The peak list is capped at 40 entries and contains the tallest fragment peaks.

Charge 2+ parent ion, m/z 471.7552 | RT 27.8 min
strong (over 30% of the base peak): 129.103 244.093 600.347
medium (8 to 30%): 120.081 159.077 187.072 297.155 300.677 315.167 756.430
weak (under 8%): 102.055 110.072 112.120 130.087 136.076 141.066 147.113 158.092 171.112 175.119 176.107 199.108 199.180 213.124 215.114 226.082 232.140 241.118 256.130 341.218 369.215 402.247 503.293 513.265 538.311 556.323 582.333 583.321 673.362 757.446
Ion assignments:
* 175.119 = y1
* 232.140 = y2
* 402.247 = y4
* 503.293 = y5
* 600.347 = y6
* 300.677 = y6²⁺
* 756.430 = y8
* 187.072 = b2
* 244.093 = b3
* 158.092 = y1-NH3
* 215.114 = y2-NH3
* 582.333 = y6-H2O
* 583.321 = y6-NH3
* 226.082 = b3-H2O
* 159.077 = a2
* 171.112 = internal GI
* 199.108 = internal PT
* 256.130 = internal PTG
* 369.215 = internal PTGI
* 102.055 = E immonium
Suggested sequence: GEGVPTGIGR
Confidence: very high, 99%
Chemical formula: C39H67N13O14
Theoretical neutral mass: 941.4930 Da
Error: +3.0 ppm
Share of listed intensity explained: 67%
Bond coverage: 7 of 9
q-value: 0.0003
Protein: Chaperone protein DnaJ (dnaJ, S5ZPD9)
Neutral mass: 941.496 Da
Stretches of unproven order: G1-E2, G7-I8

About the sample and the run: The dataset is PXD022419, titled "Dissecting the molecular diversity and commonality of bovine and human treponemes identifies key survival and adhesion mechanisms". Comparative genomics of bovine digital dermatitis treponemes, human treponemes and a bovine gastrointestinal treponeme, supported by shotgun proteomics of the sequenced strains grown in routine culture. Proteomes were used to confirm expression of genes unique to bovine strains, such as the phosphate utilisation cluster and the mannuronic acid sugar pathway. Conditions of this sample: organism: Treponema pedis; material: cell pellet. Cleavage enzyme: trypsin. The measurements were made on Q Exactive.